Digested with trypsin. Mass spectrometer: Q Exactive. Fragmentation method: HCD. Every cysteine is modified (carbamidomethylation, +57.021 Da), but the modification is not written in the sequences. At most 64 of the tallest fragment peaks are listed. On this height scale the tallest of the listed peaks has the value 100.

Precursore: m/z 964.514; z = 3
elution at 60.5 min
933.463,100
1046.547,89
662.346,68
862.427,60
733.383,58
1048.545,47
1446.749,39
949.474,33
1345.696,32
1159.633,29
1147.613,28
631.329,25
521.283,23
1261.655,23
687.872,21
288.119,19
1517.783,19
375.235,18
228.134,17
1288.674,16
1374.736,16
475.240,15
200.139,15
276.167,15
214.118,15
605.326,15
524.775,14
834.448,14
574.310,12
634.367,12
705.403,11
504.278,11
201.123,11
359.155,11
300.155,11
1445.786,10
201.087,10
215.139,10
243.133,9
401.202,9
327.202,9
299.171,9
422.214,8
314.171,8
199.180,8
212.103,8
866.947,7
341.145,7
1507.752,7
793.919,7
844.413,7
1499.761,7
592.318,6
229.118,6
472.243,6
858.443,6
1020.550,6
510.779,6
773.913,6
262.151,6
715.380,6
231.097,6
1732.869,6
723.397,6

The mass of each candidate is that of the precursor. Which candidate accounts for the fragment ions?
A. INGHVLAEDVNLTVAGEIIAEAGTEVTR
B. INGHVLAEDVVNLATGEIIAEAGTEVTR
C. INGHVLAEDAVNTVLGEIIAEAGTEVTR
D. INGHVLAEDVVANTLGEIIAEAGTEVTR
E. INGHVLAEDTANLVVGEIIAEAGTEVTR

Select B (INGHVLAEDVVNLATGEIIAEAGTEVTR). Ion types: b and y; matched: 25 for A, 34 for B, 23 for C, 27 for D and 23 for E.

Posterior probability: 99%
Marked peaks: {"y9": 933.46, "y10": 1046.55, "y6": 662.35, "y8": 862.43, "y7": 733.38, "b10": 1048.55, "y14": 1446.75, "b9": 949.47, "y13": 1345.70, "y11": 1159.63, "b11": 1147.61, "b12²⁺": 631.33, "b5": 521.28, "b12": 1261.66, "b13²⁺": 687.87, "internal-TGE": 288.12, "y15": 1517.78, "y3": 375.24, "b2": 228.13, "y12": 1288.67, "b13": 1374.74, "b9²⁺": 475.24, "a2": 200.14, "y2": 276.17, "internal-VN": 214.12, "y5": 605.33, "b10²⁺": 524.78, "b8": 834.45, "b11²⁺": 574.31, "b6": 634.37, "b7": 705.40, "y4": 504.28, "internal-VT": 201.12, "internal-ATGE": 359.16, "internal-GEI": 300.16, "b14": 1445.79, "internal-AE": 201.09, "internal-EI-CO": 215.14, "internal-EI": 243.13, "internal-TGEI": 401.20, "internal-VNL": 327.20, "internal-NLA": 299.17, "b4": 422.21, "internal-LAE": 314.17, "b17²⁺": 866.95, "b16-NH3²⁺": 793.92, "y8-H2O": 844.41, "y15-H2O": 1499.76, "internal-EV": 229.12, "a10": 1020.55, "b15²⁺": 773.91, "y7-H2O": 715.38, "internal-TE": 231.10, "b14²⁺": 723.40}